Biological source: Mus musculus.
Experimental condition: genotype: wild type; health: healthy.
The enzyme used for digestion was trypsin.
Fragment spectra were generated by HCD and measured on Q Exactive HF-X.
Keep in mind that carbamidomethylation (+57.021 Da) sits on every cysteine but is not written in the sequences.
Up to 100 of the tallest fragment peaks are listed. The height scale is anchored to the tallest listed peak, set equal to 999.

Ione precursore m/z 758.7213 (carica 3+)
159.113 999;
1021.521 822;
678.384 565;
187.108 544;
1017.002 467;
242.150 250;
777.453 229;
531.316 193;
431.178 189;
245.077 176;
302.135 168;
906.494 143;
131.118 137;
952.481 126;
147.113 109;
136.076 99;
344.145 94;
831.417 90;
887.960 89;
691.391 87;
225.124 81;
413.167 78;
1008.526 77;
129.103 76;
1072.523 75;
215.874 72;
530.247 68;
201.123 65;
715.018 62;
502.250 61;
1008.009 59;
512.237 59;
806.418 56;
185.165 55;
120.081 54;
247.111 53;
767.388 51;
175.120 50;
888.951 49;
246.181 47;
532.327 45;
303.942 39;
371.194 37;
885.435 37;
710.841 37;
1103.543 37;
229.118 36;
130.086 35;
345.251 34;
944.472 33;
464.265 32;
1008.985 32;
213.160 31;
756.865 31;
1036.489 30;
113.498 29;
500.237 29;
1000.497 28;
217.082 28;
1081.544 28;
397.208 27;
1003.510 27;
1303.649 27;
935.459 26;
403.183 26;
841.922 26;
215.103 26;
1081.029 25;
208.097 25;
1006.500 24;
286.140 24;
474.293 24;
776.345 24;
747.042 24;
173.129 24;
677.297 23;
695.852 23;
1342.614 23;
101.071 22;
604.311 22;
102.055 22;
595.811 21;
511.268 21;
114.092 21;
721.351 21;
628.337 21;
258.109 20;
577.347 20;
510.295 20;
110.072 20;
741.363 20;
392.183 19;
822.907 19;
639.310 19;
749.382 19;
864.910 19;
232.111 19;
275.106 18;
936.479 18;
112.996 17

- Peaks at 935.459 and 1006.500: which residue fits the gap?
  They sit 71.041 apart, and that matches alanine (A) (residue mass 71.037).

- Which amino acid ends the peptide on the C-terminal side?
  Arginine, i.e. R.

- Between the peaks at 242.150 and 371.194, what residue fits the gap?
  For a gap of 129.044, the match is glutamate (E), with residue mass 129.043.

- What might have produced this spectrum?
  LQEEIQLREEAEN[Deamidated]NLAAFR (95%)

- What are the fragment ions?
  101.071 (Imm-Q); 102.055 (Imm-E); 120.081 (Imm-F); 175.120 (y1); 225.124 (b2-NH3); 242.150 (b2); 371.194 (b3); 464.265 (y4); 500.237 (b4); 577.347 (y5); 691.391 (y6); 710.841 (y12++); 767.388 (y13++); 806.418 (y7); 822.907 (y14-NH3++); 831.417 (y14++); 887.960 (y15++); 935.459 (y8); 952.481 (y16++); 1006.500 (y9); 1017.002 (y17++); 1072.523 (y18-NH3++); 1081.029 (y18++)

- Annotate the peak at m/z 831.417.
  The signal at m/z 831.417 corresponds to y14++, namely the last 14 residues (QLREEAENNLAAFR), charge 2+.

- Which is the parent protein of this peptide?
  Desmin (Des, P31001), residues 193 to 211.

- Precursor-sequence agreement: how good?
  The error is +5.8 ppm, given a calculated m/z of 758.7169.

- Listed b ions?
  b2, b3 and b4.